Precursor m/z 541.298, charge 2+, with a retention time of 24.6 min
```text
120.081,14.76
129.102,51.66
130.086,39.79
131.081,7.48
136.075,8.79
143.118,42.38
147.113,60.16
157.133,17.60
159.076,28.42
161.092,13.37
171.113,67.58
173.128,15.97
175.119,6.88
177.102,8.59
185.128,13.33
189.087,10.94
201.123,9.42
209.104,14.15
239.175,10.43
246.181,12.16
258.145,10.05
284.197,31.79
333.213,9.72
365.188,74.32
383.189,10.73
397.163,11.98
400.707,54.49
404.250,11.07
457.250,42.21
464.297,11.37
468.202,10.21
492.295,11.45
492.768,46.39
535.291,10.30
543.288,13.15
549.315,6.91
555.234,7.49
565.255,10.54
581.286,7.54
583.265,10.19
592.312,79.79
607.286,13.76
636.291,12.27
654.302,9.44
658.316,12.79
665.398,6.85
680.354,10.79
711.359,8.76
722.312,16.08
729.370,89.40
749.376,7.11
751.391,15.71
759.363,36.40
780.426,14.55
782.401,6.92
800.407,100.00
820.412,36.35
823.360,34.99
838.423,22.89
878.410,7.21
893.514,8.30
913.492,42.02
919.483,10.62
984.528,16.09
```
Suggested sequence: TSLDYINKK
Estimated probability: 90%
PTMs: none
Theoretical neutral mass: 1080.5815 Da
Bond coverage: 4 of 8
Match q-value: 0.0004
Organism: Fervidobacterium pennivorans
Ion assignments:
* 129.102 = y1-H2O+
* 130.086 = y1-NH3+
* 136.075 = immonium Y
* 147.113 = y1+
* 161.092 = a2+
* 189.087 = b2+
* 665.398 = y5+
* 780.426 = y6+
* 893.514 = y7+

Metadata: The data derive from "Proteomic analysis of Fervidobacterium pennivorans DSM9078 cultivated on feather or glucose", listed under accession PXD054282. Organism of origin: Fervidobacterium pennivorans DSM 9078. The sample: strain: DSM 9078; genome: CP003260. Digestion protease: trypsin. Note that the instrument was Orbitrap Exploris 480.